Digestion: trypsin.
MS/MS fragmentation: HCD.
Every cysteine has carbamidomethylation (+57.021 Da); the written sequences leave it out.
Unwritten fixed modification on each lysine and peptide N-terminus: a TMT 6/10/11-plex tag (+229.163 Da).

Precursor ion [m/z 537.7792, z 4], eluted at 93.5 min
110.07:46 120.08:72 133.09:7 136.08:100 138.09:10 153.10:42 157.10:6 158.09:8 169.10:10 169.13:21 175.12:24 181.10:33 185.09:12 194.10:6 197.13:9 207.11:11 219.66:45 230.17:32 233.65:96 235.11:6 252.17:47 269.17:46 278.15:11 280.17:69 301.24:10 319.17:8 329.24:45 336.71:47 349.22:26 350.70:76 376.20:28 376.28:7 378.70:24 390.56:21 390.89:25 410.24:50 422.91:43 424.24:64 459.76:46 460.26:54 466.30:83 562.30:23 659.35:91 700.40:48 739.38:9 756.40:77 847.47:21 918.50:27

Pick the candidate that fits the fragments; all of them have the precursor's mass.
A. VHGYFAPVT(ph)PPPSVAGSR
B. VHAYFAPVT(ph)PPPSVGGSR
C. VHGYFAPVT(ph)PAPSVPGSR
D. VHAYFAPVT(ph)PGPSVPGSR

Chosen: B (VHAYFAPVT(ph)PPPSVGGSR). The number of matched b and y ions is 5 for A, 17 for B, 5 for C and 14 for D.

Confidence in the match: 99%
Fragment matches: 110.07 (imm(H)) | 120.08 (imm(F)) | 136.08 (imm(Y)) | 157.10 (internal-VG) | 158.09 (y1-NH3) | 169.10 (internal-AP) | 169.13 (internal-PV-CO) | 175.12 (y1) | 185.09 (internal-PS) | 197.13 (internal-PV) | 207.11 (internal-AY-CO) | 230.17 (cleaved tag) | 233.65 (b2(2+)) | 235.11 (internal-AY) | 269.17 (b3(2+)) | 301.24 (a1) | 319.17 (y3) | 329.24 (b1) | 350.70 (b4(2+)) | 376.20 (y4) | 378.70 (y8(2+)) | 424.24 (b5(2+)) | 459.76 (b6(2+)) | 466.30 (b2) | 562.30 (y6) | 659.35 (y7) | 700.40 (b4) | 739.38 (y8-NH3) | 756.40 (y8) | 847.47 (b5) | 918.50 (b6)